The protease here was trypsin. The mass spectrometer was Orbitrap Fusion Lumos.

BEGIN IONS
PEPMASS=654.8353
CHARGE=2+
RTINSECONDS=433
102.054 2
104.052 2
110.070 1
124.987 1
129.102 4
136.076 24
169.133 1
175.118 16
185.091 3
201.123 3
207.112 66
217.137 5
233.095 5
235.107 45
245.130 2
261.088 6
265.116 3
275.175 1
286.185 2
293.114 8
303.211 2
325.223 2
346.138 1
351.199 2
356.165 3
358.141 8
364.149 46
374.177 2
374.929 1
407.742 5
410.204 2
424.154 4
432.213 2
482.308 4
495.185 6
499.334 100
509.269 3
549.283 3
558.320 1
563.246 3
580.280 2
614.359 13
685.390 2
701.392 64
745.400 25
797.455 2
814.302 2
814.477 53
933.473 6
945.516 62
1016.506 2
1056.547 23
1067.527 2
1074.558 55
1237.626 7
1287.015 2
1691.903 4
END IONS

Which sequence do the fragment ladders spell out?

Charge 2+ and m/z 654.8353 put the neutral mass of the precursor at 1307.656 Da.

y ladder, read from the C-terminal end, beginning with water plus a proton (19.018):
y1 175.118: +156.100 = R
y2 303.211: +128.093 = K
y4 499.334: +196.123 = tentatively P + V, order unknown
y5 614.359: +115.025 = D
y6 701.392: +87.033 = S
y7 814.477: +113.085 = L/I
y8 945.516: +131.039 = M
y9 1074.558: +129.042 = E
y10 1237.626: +163.068 = Y
Step from the final y ion to the whole peptide (MH+): 71.04 = A

b-ion series, N-terminus onward, starting at 1.007 (a proton):
b2 235.107: +234.100 = tentatively A + Y, or F + S, or H + P, order unknown
b3 364.149: +129.042 = E
b4 495.185: +131.036 = M

Partial sequence: AYEMLSD<196.123>KR. Any L could be I.

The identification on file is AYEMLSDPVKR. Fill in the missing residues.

196.123: PV, 196.121 by calculation
Calculated mass 1307.654 Da; observed 1307.656 Da.

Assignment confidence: high, 99%
Fragment assignments: 175.118 = y1; 303.211 = y2; 499.334 = y4; 614.359 = y5; 701.392 = y6; 351.199 = y6^2; 814.477 = y7; 407.742 = y7^2; 945.516 = y8; 1074.558 = y9; 1237.626 = y10; 235.107 = b2; 364.149 = b3; 495.185 = b4; 286.185 = y2-NH3; 482.308 = y4-NH3; 797.455 = y7-NH3; 1056.547 = y9-H2O; 346.138 = b3-H2O; 207.112 = a2; 201.123 = internal LS; 217.137 = internal ML-CO; 233.095 = internal EM-CO; 245.130 = internal ML; 261.088 = internal EM; 265.116 = internal YE-CO; 293.114 = internal YE; 325.223 = internal PVK; 424.154 = internal YEM; 102.054 = E immonium; 104.052 = M immonium; 136.076 = Y immonium